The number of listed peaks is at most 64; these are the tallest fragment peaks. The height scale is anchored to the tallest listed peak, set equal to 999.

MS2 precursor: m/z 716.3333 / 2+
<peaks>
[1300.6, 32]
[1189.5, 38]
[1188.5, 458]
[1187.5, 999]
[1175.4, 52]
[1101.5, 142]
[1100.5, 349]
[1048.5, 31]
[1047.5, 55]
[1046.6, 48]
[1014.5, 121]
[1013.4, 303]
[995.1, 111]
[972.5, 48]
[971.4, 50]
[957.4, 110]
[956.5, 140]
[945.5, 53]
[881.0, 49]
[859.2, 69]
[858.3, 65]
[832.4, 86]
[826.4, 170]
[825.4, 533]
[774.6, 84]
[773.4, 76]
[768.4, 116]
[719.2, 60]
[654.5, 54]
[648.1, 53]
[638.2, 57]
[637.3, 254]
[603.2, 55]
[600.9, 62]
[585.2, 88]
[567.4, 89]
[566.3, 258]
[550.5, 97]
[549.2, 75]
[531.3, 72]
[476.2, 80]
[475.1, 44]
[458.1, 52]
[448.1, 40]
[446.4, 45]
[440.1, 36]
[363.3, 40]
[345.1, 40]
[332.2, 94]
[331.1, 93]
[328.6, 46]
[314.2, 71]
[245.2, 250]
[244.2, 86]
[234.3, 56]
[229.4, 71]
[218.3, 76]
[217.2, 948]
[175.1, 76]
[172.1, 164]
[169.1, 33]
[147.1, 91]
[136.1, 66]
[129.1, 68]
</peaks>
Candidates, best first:
  MISSGMGMAPFFR	firm
Formula: C63H98N16O16S3 | Calculated mass: 1430.6509 Da | Error: +0.8 ppm | Matched intensity: 70% | Cleavages seen: 10 of 12 | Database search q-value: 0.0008 | Protein match: Crystallin, beta A1, like 1 (cryba1l1, A0A8M1N5I8) | Position in protein: 13-25 | Protein's organism: Danio rerio | Observed mass: 1430.652 Da | Peptide ends: one end was not made by the enzyme | Order not shown by the fragments: P10-F12
Marked peaks: {"y1": 175.1, "y4": 566.3, "y5": 637.3, "y6": 768.4, "y7": 825.4, "y8": 956.5, "y9": 1013.4, "y10": 1100.5, "y11": 1187.5, "y12": 1300.6, "b2": 245.2, "b3": 332.2, "b5": 476.2, "y4-NH3": 549.2, "y11-H2O^2": 585.2, "b3-H2O": 314.2, "b5-H2O": 458.1, "a2": 217.2, "a5": 448.1, "y4 13C": 567.4, "y5 13C": 638.2, "y7 13C": 826.4, "y9 13C": 1014.5, "y10 13C": 1101.5, "y11 13C": 1188.5}

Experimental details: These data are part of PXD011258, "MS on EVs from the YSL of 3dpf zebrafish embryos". The sample was obtained from Danio rerio. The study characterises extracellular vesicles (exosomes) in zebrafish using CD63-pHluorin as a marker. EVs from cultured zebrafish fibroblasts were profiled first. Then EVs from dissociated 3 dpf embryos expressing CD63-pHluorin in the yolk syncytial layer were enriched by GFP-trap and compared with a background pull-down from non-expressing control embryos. The sample: material: extracellular vesicles. Proteolytic enzyme: trypsin. Acquisition details: instrument LTQ Orbitrap, fragmentation HCD. Low-resolution MS/MS; allow 0.5 m/z on fragment masses.